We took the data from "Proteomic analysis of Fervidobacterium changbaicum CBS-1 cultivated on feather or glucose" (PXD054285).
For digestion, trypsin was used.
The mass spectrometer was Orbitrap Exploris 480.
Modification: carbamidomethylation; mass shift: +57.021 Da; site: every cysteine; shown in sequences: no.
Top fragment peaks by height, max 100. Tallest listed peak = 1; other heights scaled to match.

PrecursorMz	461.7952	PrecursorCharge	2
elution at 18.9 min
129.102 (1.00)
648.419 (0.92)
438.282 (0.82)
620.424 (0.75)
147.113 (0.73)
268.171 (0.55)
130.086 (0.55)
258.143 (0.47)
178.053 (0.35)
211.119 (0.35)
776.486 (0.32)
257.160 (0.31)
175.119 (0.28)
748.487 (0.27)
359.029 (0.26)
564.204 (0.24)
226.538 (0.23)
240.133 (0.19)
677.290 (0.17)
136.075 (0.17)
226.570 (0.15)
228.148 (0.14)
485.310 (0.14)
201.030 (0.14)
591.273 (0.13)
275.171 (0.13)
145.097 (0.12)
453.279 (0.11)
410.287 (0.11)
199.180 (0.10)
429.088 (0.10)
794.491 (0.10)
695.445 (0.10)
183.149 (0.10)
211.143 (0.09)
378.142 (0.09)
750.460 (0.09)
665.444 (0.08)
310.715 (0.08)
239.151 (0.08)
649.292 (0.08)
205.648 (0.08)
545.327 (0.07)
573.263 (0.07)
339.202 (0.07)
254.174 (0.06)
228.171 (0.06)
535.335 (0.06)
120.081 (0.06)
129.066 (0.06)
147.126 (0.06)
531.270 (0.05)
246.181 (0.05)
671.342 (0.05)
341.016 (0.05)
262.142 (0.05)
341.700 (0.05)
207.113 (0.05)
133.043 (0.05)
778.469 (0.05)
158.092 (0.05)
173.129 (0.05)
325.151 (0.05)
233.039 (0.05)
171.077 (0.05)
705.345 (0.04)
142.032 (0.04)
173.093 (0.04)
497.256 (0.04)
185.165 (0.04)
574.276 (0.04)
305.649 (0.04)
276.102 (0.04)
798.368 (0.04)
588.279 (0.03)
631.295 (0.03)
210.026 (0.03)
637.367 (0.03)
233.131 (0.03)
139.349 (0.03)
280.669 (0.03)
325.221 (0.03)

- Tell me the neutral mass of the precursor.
  921.576 Da, which is the difference m/z − 1.00728 multiplied by 2.

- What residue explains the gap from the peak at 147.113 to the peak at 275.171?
  They sit 128.058 apart, and that matches glutamine (Q) (residue mass 128.059).

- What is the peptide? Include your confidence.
  ARPLPIQK (probable)

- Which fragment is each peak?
  147.113,y1 +K
275.171,y2 +Q
485.310,y4 +PI
695.445,y6 +PL
228.148,b2 +AR
438.282,b4 +PL
535.335,b5 +P
268.171,b5(2+)
648.419,b6 +I
129.102,y1-H2O
130.086,y1-NH3
257.160,y2-H2O
258.143,y2-NH3
211.119,b2-NH3
410.287,a4
620.424,a6
453.279,parent-NH3(2+)
183.149,internal PL-CO
211.143,internal PL
339.202,internal PIQ